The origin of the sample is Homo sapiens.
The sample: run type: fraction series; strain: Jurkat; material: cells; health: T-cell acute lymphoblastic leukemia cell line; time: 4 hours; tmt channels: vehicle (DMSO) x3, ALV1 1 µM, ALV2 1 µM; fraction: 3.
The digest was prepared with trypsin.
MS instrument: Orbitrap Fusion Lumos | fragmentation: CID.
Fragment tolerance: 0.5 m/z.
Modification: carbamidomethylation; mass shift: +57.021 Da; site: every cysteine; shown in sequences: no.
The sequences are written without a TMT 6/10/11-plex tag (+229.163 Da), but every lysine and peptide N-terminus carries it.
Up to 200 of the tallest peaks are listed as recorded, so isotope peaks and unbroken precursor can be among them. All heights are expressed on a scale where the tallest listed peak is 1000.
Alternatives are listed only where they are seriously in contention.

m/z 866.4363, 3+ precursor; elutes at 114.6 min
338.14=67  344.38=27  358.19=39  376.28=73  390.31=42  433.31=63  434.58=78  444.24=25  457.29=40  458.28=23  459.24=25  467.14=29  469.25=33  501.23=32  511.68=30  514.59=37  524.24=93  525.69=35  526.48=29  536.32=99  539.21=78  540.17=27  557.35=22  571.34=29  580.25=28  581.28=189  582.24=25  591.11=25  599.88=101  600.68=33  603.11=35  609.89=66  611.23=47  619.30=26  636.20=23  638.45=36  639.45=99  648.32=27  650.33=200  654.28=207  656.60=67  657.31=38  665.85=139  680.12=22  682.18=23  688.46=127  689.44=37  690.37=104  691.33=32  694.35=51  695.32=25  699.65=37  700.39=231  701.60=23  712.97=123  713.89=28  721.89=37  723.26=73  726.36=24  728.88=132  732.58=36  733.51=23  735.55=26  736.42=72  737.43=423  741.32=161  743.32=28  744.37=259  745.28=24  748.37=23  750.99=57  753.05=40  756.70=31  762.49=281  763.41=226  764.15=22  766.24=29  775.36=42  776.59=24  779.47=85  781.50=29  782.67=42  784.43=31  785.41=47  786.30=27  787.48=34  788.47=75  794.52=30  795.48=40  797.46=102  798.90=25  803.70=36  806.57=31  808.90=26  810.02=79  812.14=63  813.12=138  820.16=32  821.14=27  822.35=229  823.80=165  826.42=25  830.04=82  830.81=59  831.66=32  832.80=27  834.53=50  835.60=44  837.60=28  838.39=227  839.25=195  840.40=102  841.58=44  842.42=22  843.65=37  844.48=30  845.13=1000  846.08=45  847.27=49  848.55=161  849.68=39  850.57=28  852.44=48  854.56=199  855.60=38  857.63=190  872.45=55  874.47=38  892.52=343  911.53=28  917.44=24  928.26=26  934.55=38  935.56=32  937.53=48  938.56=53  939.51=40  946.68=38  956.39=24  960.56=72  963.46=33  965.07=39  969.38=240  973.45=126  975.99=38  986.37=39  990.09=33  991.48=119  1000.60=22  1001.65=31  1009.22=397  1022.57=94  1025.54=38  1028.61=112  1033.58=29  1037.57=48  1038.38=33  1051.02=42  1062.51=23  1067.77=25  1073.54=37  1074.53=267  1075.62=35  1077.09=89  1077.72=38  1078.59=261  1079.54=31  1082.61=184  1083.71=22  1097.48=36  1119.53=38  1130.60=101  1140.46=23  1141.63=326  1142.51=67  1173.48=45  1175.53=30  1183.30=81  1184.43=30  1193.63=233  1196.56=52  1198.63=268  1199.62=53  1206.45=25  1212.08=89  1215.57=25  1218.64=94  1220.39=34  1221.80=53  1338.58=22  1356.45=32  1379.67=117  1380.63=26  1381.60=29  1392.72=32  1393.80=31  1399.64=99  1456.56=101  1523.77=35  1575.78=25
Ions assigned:
  338.14 y2
  467.14 y3
  524.24 y4
  581.28 y5
  744.37 y6
  872.45 y7
  973.45 y8
  1074.53 y9
  1173.48 y10
  1399.64 y12
  700.39 y12 2+
  1456.56 y13
  728.88 y13 2+
  358.19 b1
  639.45 b4
  797.46 b6
  1141.63 b9
  1198.63 b10
  599.88 b10 2+
  712.97 b12 2+
  1523.77 b13
  762.49 b13 2+
  813.12 b14 2+
  1009.22 b17 2+
  1130.60 b20 2+
  1212.08 b21 2+
  779.47 b6-H2O
  854.56 b15-H2O 2+
  1028.61 b8 or b18-H2O 2+
  582.24 y5 13C
  745.28 y6 13C
  1075.62 y9 13C
  1142.51 b9 13C
  1199.62 b10 13C
Sequence: QPALSAACLGPEVTTQYGGQ(deam)YR
Probability correct: 0.95
Modifications: deamidation on Q20
Error: +2.9 ppm
Intensity explained: 29%
Cleavages seen: 15 of 21
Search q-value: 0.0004
Order not shown by the fragments: P2-L4, S5-A6, A7-L9, P11-E12